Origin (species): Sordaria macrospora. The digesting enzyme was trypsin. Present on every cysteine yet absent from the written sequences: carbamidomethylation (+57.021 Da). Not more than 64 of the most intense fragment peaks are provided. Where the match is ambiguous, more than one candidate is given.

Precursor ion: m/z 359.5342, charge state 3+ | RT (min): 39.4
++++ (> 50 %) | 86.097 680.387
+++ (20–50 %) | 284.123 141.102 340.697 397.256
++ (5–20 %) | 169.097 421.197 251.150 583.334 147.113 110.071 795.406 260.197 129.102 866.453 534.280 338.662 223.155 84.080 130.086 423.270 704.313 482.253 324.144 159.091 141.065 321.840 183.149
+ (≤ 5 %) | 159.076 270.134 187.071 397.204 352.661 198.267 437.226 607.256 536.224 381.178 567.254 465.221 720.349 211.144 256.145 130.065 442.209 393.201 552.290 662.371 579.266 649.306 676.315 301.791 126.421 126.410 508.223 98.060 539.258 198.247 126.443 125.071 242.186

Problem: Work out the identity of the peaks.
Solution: L/I immonium at 86.10, y5 at 680.39, internal PAD at 284.12, internal PA-28 at 141.10, y5^2 at 340.70, y3 at 397.26, internal PA at 169.10, internal PWH at 421.20, internal HI at 251.15, y4 at 583.33, y1 at 147.11, H immonium at 110.07, y6 at 795.41, y2 at 260.20, y1-18 at 129.10, y7 at 866.45, internal PWHI at 534.28, internal HI-28 at 223.16, K-17 immonium at 84.08, y1-17 at 130.09, internal PADPWH at 704.31, y8^2 at 482.25, internal WH at 324.14, W immonium at 159.09, y8^3 at 321.84, a2 at 183.15, internal AD-28 at 159.08, internal AD at 187.07, b4 at 397.20, internal WHI at 437.23, internal DPWH at 536.22, internal PADP at 381.18, internal PADPW at 567.25, b2 at 211.14, y2-18 at 242.19

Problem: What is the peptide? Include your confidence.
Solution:
#1 LPADPWHIK, secure, 99%